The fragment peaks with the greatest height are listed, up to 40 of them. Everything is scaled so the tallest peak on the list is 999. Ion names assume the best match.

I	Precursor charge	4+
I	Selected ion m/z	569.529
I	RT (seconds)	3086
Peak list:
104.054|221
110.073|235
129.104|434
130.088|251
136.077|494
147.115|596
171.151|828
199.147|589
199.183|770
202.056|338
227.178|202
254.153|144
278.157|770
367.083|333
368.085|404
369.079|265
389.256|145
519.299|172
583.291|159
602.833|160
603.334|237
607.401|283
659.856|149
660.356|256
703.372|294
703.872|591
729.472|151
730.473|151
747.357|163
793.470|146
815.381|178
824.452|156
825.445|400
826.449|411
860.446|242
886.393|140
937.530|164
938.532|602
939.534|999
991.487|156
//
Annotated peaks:
ion	m/z
imm(M)	104.054
imm(H)	110.073
y1-17	130.088
imm(Y)	136.077
y1	147.115
a2	199.183
b2	227.178
y2	278.157
y7	815.381
Proposed sequence: LLAEYHDIDNLYAHVDDMK
Certainty: 0.60
Lower-ranked matches: none
Neutral mass: 2274.087 Da

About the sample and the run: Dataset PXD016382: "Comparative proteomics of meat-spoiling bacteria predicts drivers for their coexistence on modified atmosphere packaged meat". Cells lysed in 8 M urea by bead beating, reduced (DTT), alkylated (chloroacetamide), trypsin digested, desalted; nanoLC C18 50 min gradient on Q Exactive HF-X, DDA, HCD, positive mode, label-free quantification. Experimental condition: material: bacterial cells; medium: meat simulation medium; time: exponential growth phase. Enzymatic digestion was performed using trypsin. MS instrument: Q Exactive HF-X | fragmentation: HCD.